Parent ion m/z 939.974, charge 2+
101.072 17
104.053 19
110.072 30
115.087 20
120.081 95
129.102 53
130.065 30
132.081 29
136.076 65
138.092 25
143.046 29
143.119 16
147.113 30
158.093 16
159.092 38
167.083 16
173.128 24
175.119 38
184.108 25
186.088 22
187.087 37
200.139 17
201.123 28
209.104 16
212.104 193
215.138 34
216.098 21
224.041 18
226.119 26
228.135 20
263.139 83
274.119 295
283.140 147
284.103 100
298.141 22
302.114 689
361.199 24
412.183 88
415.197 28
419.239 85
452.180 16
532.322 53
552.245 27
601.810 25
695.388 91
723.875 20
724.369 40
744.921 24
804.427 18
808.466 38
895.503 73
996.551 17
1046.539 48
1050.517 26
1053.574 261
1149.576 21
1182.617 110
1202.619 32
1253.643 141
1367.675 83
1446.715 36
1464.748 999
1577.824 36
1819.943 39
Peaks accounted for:
263.139: y2 +PF
419.239: y3 +R
532.322: y4 +I
695.388: y5 +Y
808.466: y6 +L
895.503: y7 +S
996.551: y8 +T
1053.574: y9 +G
1182.617: y10 +E
1253.643: y11 +A
1464.748: y13 +PN
1577.824: y14 +I
302.114: b2 +DW
415.197: b3 +I
723.875: y13-H2O++
724.369: y13-NH3++
284.103: b2-H2O
274.119: a2
158.093: int. NA-CO
173.128: int. SL-CO
184.108: int. PN-CO
186.088: int. NA
201.123: int. SL
212.104: int. PN
283.140: int. PNA
412.183: int. PNAE
120.081: imm. F
136.076: imm. Y
159.092: imm. W
Candidates, best first: {"DWIPNAEGTSLYIRPF": 0.99}
Formula: C88H127N21O25 | Intensity explained: 80% | Bonds covered: 12 of 15 | Specificity: one end was not made by the enzyme

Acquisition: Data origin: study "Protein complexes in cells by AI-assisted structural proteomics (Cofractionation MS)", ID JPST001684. Source organism: Bacillus subtilis subsp. subtilis str. 168. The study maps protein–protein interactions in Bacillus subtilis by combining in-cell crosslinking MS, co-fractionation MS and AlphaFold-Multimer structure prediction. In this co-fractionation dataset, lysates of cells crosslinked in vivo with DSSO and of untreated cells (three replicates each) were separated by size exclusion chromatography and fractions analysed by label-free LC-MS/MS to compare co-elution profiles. Conditions of this sample: strain: 168. The digesting enzyme was trypsin. Instrument = Q Exactive.